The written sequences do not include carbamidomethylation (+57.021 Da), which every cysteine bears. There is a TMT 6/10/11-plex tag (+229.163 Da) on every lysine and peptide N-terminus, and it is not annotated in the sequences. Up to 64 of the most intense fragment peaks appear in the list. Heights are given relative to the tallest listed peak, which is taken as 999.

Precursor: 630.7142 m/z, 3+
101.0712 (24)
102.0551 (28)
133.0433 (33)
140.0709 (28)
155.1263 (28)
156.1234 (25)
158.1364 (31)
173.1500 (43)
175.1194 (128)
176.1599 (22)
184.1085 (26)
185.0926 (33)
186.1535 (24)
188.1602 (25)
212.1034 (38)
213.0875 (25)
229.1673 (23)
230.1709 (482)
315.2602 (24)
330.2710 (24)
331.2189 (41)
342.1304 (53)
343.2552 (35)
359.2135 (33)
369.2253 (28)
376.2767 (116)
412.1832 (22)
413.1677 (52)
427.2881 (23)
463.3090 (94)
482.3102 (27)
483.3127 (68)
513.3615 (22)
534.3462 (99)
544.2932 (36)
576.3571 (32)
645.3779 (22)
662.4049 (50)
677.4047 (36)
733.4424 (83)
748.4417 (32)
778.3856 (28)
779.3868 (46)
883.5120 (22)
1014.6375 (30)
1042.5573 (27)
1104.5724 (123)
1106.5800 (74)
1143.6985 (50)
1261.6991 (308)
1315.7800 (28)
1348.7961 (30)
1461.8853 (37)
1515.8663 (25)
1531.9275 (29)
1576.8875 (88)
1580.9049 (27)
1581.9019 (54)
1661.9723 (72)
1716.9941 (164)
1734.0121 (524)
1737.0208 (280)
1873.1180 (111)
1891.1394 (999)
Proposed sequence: EANIKQATAEK
Confidence in the match: probable
Modified residues: only the fixed ones; Calculated monoisotopic mass: 1889.1191 Da; Error: +0.9 ppm; Intensity explained: 17%; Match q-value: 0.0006; Protein match: Rab-3A-interacting protein (RAB3IP, Q96QF0); Precursor neutral mass: 1889.121 Da; Order not shown by the fragments: A2-N3, I4-K5, A9-E10
Peaks accounted for:
101.0712 (24) = Q immonium
102.0551 (28) = E immonium
133.0433 (33) = ?
140.0709 (28) = ?
155.1263 (28) = ?
156.1234 (25) = ?
158.1364 (31) = ?
173.1500 (43) = ?
175.1194 (128) = ?
176.1599 (22) = ?
184.1085 (26) = ?
185.0926 (33) = ?
186.1535 (24) = ?
188.1602 (25) = ?
212.1034 (38) = ?
213.0875 (25) = ?
229.1673 (23) = ?
230.1709 (482) = whole tag
315.2602 (24) = ?
330.2710 (24) = ?
331.2189 (41) = a(1)
342.1304 (53) = ?
343.2552 (35) = ?
359.2135 (33) = b(1)
369.2253 (28) = ?
376.2767 (116) = y(1)
412.1832 (22) = ?
413.1677 (52) = ?
427.2881 (23) = ?
463.3090 (94) = ?
482.3102 (27) = ?
483.3127 (68) = ?
513.3615 (22) = ?
534.3462 (99) = ?
544.2932 (36) = b(3)
576.3571 (32) = y(3)
645.3779 (22) = ?
662.4049 (50) = ?
677.4047 (36) = y(4)
733.4424 (83) = ?
748.4417 (32) = y(5)
778.3856 (28) = ?
779.3868 (46) = ?
883.5120 (22) = ?
1014.6375 (30) = b(5)
1042.5573 (27) = ?
1104.5724 (123) = ?
1106.5800 (74) = ?
1143.6985 (50) = ?
1261.6991 (308) = ?
1315.7800 (28) = ?
1348.7961 (30) = ?
1461.8853 (37) = ?
1515.8663 (25) = ?
1531.9275 (29) = y(10)
1576.8875 (88) = ?
1580.9049 (27) = ?
1581.9019 (54) = ?
1661.9723 (72) = ?
1716.9941 (164) = ?
1734.0121 (524) = ?
1737.0208 (280) = ?
1873.1180 (111) = ?
1891.1394 (999) = ?

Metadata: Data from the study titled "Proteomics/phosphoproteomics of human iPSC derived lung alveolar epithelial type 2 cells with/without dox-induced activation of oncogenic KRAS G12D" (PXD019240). Species: Homo sapiens. Sample conditions: strain: iPSC line with NKX2-1 GFP and SFTPC tdTomato reporters; material: iPSC-derived alveolar epithelial type 2 cells; genotype: doxycycline-inducible KRAS G12D in AAVS1; extract: whole proteome; tmt mix: doxycycline vs vehicle. Digested with trypsin. Instrument of acquisition: Q Exactive HF-X. Note that fragments of known charge are reported as if singly charged.